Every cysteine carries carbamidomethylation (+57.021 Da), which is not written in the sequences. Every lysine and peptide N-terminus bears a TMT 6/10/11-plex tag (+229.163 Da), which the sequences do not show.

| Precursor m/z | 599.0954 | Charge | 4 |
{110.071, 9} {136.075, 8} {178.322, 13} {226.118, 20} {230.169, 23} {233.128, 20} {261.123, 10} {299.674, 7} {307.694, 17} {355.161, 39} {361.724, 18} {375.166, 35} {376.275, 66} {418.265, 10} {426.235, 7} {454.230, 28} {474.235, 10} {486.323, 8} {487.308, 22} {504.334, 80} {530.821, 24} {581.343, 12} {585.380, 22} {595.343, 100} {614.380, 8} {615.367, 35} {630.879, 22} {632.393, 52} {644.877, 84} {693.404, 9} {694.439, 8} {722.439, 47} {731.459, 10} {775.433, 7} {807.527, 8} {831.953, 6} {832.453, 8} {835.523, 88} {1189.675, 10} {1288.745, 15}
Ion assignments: 595.343: b8++ | 835.523: b5 | 644.877: b9++ | 504.334: y2 | 376.275: y1 | 632.393: y3 | 722.439: b4 | 355.161: internal PQE | 375.166: internal PYN | 615.367: y3-NH3 | 454.230: internal PQEV | 530.821: b7++ | 230.169: tag ion | 487.308: y2-NH3 | 585.380: b3 | 226.118: internal PQ | 233.128: internal PY-CO | 361.724: b4++ | 1288.745: b9 | 1189.675: b8 | 418.265: b5++ | 731.459: y4 | 261.123: internal PY | 474.235: internal VPYN | 693.404: b10++ | 110.071: imm(H) | 136.075: imm(Y) | 614.380: y3-H2O | 832.453: b12++ iso1 | 486.323: y2-H2O | 807.527: a5 | 831.953: b12++
Shortlist: {"LLEHLPQEVPYNVQQK": "99%"}
PTMs: only the fixed ones | Monoisotopic mass: 2392.3520 Da | Precursor mass error: +0.2 ppm | Matched intensity: 91% | Source protein: GTPase Era, mitochondrial (ERAL1, O75616) | Protein positions: 356-371 | Observed mass: 2392.352 Da

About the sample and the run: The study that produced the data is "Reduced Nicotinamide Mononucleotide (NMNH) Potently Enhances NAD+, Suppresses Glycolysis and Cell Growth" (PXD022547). Taxon: Homo sapiens. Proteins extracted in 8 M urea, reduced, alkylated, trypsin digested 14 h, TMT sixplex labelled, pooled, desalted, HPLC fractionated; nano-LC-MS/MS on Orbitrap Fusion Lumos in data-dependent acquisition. The sample: material: cultured cells. Proteolytic enzyme: trypsin. MS2 spectra: HCD, acquired on Orbitrap Fusion Lumos.